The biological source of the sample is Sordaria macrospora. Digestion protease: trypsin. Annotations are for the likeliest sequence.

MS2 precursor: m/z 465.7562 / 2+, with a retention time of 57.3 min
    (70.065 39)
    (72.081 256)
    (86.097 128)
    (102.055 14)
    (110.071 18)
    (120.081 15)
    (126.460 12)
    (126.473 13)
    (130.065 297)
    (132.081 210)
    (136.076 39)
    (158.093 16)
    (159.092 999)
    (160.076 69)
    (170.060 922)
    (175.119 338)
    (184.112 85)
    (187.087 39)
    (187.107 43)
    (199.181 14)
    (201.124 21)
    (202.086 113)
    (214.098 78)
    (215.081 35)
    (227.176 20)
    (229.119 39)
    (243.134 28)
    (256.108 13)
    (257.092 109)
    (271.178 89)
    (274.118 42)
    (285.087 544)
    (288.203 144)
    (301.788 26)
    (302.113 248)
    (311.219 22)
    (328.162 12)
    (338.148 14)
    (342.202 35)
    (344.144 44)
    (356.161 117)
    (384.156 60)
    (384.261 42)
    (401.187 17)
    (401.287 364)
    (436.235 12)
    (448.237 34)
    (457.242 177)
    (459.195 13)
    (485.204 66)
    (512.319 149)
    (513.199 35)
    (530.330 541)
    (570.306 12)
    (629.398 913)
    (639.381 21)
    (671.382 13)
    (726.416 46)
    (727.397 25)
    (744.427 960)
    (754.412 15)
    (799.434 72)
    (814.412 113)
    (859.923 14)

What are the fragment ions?
159.092,immonium W
744.427,y6
629.398,y5
530.330,y4
401.287,y3
175.119,y1
72.081,immonium V
302.113,b2
457.242,p-NH3^2
512.319,y4-H2O
288.203,y2
86.097,immonium L/I
271.178,y2-NH3
726.416,y6-H2O
344.144,DVE internal
384.261,y3-NH3
274.118,a2
229.119,VE internal
342.202,VEL internal
243.134,EL internal
727.397,y6-NH3
201.124,VE-CO internal
227.176,LI internal
158.093,y1-NH3
199.181,LI-CO internal
102.055,immonium E

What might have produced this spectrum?
WDVELIR (confident, 99%)

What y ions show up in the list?
y1, y2, y3, y4, y5 and y6.

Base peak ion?
What appears at m/z 159.092 is immonium W, namely the immonium ion of tryptophan.

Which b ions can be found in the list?
b2.